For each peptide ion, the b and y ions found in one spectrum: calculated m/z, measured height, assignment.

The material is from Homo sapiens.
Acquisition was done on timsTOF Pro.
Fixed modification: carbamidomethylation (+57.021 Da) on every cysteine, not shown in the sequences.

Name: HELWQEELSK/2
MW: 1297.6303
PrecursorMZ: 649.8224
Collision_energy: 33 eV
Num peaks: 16
234.145 59 y2
267.109 74 b2
347.229 28 y3
380.193 42 b3
476.271 100 y4
566.272 50 b4
605.314 54 y5
694.331 50 b5
733.373 47 y6
823.373 49 b6
919.452 46 y7
952.416 43 b7
1032.536 66 y8
1065.500 38 b8
1152.532 26 b9
1161.579 51 y9

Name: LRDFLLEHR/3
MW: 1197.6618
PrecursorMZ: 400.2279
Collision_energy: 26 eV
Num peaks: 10
270.192 33 b2
312.178 34 y2
385.219 80 b3
441.220 53 y3
532.288 54 b4
543.296 56 y8++
554.305 100 y4
645.372 46 b5
667.389 49 y5
758.456 21 b6

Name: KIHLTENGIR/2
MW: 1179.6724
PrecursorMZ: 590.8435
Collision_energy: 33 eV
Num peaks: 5
588.310 62 y5
689.358 63 y6
802.442 100 y7
939.501 25 y8
1052.585 31 y9

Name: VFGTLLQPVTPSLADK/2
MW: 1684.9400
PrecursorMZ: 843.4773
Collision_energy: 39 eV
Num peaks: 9
518.297 34 b5
630.346 49 y6
631.381 12 b6
731.393 28 y7
759.440 56 b7
927.515 100 y9
1055.573 51 y10
1168.657 53 y11
1281.741 40 y12

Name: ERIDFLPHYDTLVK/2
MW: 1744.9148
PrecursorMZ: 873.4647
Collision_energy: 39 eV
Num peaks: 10
399.235 12 b3
460.313 69 y4
514.262 65 b4
575.340 62 y5
661.330 100 b5
738.403 36 y6
774.414 36 b6
875.462 39 y7
972.515 47 y8
1347.694 31 y11

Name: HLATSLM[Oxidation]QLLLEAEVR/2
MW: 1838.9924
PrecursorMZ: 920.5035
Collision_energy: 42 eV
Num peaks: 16
251.150 67 b2
274.187 78 y2
403.230 23 y3
423.235 30 b4
474.267 23 y4
603.310 100 y5
623.351 7 b6
716.394 44 y6
770.387 7 b7
829.478 8 y7
898.445 20 b8
942.562 8 y8
1070.620 8 y9
1518.820 8 y13
1566.820 26 b14
1589.857 50 y14

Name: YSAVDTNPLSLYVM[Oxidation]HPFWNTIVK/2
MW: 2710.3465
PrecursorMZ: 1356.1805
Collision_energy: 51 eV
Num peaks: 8
421.208 44 b4
574.356 89 y5
751.326 72 b7
907.504 70 y7
1004.556 65 y8
1288.651 39 y10
1324.642 100 b12
1387.719 67 y11

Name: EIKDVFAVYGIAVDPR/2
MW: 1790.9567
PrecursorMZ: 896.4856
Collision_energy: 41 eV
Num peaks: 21
272.172 100 y2
387.199 34 y3
486.256 68 b4
486.267 40 y4
557.304 34 y5
585.324 37 b5
670.388 27 y6
727.410 24 y7
732.393 36 b6
803.430 29 b7
890.473 27 y8
902.498 30 b8
989.541 24 y9
1060.579 23 y10
1065.562 12 b9
1207.647 16 y11
1235.667 29 b11
1306.704 33 b12
1306.715 27 y12
1405.773 16 b13
1421.742 29 y13

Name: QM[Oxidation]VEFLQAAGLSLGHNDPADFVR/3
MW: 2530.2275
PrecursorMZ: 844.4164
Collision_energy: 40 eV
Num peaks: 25
276.101 61 b2
375.170 37 b3
504.212 51 b4
536.283 40 y4
607.320 32 y5
620.807 60 y11++
651.281 45 b5
664.323 60 y12++
704.373 81 y6
720.865 80 y13++
749.376 100 y14++
784.894 32 y15++
819.400 29 y7
820.413 64 y16++
884.442 57 y17++
933.442 34 y8
940.984 44 y18++
963.460 15 b8
1014.518 38 y19++
1070.501 27 y9
1079.040 32 y20++
1127.523 19 y10
1128.574 27 y21++
1240.607 16 y11
1327.639 34 y12

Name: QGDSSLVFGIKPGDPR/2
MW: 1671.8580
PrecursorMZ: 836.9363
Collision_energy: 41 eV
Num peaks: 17
272.172 100 y2
388.146 20 b4
475.178 14 b5
541.273 23 y5
588.262 11 b6
669.368 7 y6
687.331 7 b7
782.452 8 y7
834.399 9 b8
839.473 18 y8
891.421 6 b9
986.542 6 y9
1004.505 14 b10
1085.610 2 y10
1132.600 17 b11
1198.694 4 y11
1401.701 4 b14

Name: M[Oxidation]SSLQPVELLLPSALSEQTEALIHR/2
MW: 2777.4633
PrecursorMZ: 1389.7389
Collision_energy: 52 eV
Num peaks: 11
322.107 100 b3
425.262 85 y3
563.249 98 b5
609.383 65 y5
759.371 45 b7
839.473 53 y7
888.413 77 b8
1114.581 62 b10
1227.665 40 b11
1551.812 38 y14
1664.897 47 y15